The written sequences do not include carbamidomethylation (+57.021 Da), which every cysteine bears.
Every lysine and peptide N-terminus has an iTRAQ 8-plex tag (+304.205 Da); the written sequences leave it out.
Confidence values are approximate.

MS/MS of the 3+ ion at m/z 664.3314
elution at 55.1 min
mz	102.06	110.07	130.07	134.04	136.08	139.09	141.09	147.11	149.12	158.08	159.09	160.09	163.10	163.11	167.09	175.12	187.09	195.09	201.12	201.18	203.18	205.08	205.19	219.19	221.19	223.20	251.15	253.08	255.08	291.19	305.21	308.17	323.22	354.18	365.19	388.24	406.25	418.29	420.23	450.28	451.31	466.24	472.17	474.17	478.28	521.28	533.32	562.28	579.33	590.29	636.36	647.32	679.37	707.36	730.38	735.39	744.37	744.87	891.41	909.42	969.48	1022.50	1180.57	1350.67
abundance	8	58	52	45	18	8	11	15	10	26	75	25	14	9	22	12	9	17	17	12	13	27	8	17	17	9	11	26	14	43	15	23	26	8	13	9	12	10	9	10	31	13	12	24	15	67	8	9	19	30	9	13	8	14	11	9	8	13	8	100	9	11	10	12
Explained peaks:
134.04	y1
205.08	y2
969.48	y9
406.25	b1
521.28	b2
707.36	b3
909.42	b5
1022.50	b6
1180.57	b8
1350.67	b10
744.37	b11++
590.29	y11-H2O++
891.41	b5-H2O
679.37	a3
308.17	int IGH
365.19	int GIGH
110.07	imm(H)
159.09	imm(W)
744.87	b11++ isotope
Shortlist:
1. TDWSDITGIGHLWAD [almost certain, 99%]
Elemental formula: C83[13C]7H131N22[15N]O28; Calculated monoisotopic mass: 1989.9739 Da; Matched intensity: 44%; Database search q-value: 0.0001

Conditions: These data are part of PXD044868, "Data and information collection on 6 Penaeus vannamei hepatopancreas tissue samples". Sample species: Penaeus vannamei. Sample details: material: hepatopancreas; treatment: white spot syndrome virus infection; time: 12 h post infection. Cleavage enzyme: trypsin. Run on Q Exactive HF.